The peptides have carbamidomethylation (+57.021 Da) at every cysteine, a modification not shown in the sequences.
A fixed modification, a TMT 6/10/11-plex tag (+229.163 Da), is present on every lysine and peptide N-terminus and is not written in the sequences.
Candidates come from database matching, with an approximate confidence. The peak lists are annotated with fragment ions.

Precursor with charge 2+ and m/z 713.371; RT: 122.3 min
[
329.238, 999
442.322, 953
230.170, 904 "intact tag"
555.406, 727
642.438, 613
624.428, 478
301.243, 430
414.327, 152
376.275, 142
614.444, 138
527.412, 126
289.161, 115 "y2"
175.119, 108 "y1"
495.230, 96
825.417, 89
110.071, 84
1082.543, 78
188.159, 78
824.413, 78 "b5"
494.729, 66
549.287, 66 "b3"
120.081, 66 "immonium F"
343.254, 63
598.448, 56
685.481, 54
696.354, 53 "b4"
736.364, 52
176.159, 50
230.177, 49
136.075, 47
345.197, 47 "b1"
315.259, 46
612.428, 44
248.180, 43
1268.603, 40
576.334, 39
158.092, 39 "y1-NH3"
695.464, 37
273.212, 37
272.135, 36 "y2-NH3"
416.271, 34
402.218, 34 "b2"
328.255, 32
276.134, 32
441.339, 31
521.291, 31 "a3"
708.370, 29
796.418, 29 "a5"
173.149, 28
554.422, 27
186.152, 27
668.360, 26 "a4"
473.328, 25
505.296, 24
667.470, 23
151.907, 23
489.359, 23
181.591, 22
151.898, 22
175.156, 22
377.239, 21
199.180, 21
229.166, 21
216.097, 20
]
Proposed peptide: DGFFQIAENR, probability 90%
Modified residues: only the fixed ones | Elemental formula: C61[13C]4H97N16[15N]O19 | Calculated monoisotopic mass: 1424.7251 Da | Bond coverage: 7 of 9 | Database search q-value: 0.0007 | Protein match: Vav 3 guanine nucleotide exchange factor (VAV3, A0A0B8RZ05) | Taxon: Sus scrofa | Order not shown by the fragments: I6-E8

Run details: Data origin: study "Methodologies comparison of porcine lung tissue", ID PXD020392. Organism of origin: Sus scrofa domesticus. Lung proteins extracted by boiling in SDS/NP-40 lysis buffer, BCA and in-gel quantitation, TMT 11-plex labelling, peptide fractionation, Orbitrap LC-MS with MS2, SPS-MS3 or RTS-MS3 acquisition. Sample conditions: material: lung tissue; tmt mix: control and hydrogen sulfide inhalation lung samples; fraction: fraction 4. Digestion: trypsin. Fragmentation was carried out by HCD, with Orbitrap Fusion Lumos as the instrument.